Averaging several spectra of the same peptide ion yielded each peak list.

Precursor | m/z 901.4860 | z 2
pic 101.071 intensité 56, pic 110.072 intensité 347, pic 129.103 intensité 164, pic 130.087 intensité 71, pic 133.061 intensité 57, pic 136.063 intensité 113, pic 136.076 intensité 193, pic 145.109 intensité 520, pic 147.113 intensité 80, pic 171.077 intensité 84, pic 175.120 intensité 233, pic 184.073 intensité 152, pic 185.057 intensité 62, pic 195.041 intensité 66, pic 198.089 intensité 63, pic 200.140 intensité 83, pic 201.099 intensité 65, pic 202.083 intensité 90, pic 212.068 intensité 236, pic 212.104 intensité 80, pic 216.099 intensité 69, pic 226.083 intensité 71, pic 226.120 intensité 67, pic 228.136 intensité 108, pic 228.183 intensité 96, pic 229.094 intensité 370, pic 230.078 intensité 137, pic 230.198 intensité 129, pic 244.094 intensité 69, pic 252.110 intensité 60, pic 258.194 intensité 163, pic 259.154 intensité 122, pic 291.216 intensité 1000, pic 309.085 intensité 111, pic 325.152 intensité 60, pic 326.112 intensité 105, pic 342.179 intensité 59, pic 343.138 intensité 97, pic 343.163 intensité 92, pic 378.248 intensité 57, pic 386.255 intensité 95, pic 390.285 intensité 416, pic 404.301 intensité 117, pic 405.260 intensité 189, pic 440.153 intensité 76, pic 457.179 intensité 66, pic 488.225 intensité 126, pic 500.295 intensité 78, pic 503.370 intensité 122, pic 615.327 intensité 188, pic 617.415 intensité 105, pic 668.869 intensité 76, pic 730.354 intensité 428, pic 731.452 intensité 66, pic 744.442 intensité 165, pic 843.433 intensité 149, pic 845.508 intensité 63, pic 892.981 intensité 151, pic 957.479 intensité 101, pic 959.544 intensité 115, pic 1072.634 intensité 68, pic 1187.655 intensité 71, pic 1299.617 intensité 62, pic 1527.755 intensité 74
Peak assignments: 291.216 -> y1 +K[iTRAQ4plex], 390.285 -> y2 +V, 503.370 -> y3 +I, 617.415 -> y4 +N, 731.452 -> y5 +N, 845.508 -> y6 +N, 959.544 -> y7 +N, 1072.634 -> y8 +I, 1187.655 -> y9 +D, 258.194 -> b1 +[iTRAQ4plex]-I, 386.255 -> b2 +Q, 500.295 -> b3 +N, 615.327 -> b4 +D, 730.354 -> b5 +D, 843.433 -> b6 +I, 957.479 -> b7 +N, 1299.617 -> b10 +NNN, 1527.755 -> y12-NH3, 230.198 -> a1, 892.981 -> parent-NH3^2+, 200.140 -> int. IN-CO, 201.099 -> int. NN-CO, 202.083 -> int. ND-CO, 228.136 -> int. IN, 229.094 -> int. NN, 230.078 -> int. ND, 342.179 -> int. INN, 343.138 -> int. NNN, 343.163 -> int. DIN, 457.179 -> int. NNNN, 101.071 -> imm(Q), 145.109 -> whole tag
Hits: {"[iTRAQ4plex]-IQNDDINNNNIVK[iTRAQ4plex]": 0.99}
Mods: an iTRAQ 4-plex tag on the N-terminus and an iTRAQ 4-plex tag on K13
Elemental formula: C70[13C]6H128N22[15N]2O26
Monoisotopic mass: 1800.9574 Da
Bond coverage: 12 of 12
Order taken from the database: none

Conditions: Taxon: Plasmodium falciparum. Fragmentation mode: HCD.